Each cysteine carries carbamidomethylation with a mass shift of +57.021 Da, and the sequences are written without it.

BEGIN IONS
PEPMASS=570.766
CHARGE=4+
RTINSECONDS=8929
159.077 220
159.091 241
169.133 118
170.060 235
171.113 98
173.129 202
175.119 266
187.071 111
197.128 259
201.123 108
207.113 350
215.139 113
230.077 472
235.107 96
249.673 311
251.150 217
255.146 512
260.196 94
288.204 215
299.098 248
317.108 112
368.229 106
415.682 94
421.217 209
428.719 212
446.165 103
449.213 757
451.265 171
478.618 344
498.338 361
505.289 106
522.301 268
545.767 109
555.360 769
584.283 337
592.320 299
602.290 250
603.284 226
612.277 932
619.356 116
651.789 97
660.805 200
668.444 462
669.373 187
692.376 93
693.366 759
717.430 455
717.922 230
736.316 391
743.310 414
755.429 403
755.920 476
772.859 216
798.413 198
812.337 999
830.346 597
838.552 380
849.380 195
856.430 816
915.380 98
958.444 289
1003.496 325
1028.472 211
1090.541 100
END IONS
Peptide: ELSHYMSINDSFYTSHLHV [0.99]
Explained intensity: 37% | From protein: Protein bicaudal D homolog 2 (BICD2, Q8TD16) | Location: 260-278 | Observed mass: 2279.035 Da | Residues the ladder does not order: E1-N9, H18-V19
Peak identities: 215.139: a2, 255.146: y2, 299.098: int. NDS-H2O, 317.108: int. NDS, 368.229: y3, 415.682: b7-H2O²⁺, 428.719: y7²⁺, 449.213: b4-H2O, 505.289: y4, 545.767: y9²⁺, 592.320: y5, 603.284: y10²⁺, 612.277: b5-H2O, 651.789: y11-NH3²⁺, 693.366: y6, 743.310: b6-H2O, 830.346: b7-H2O, 856.430: y7, 1003.496: y8, 1090.541: y9

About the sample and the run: Species sampled: Homo sapiens. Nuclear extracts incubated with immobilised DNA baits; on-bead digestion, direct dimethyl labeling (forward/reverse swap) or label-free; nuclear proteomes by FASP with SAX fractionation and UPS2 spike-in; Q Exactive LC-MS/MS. Sample details: material: peripheral blood mononuclear cell nuclear extract; treatment: none (nuclear proteome); extract: nuclear extract, FASP digest; method: label-free, SAX fractionation; fraction: SAX pH 4. Fragment ions were generated by HCD.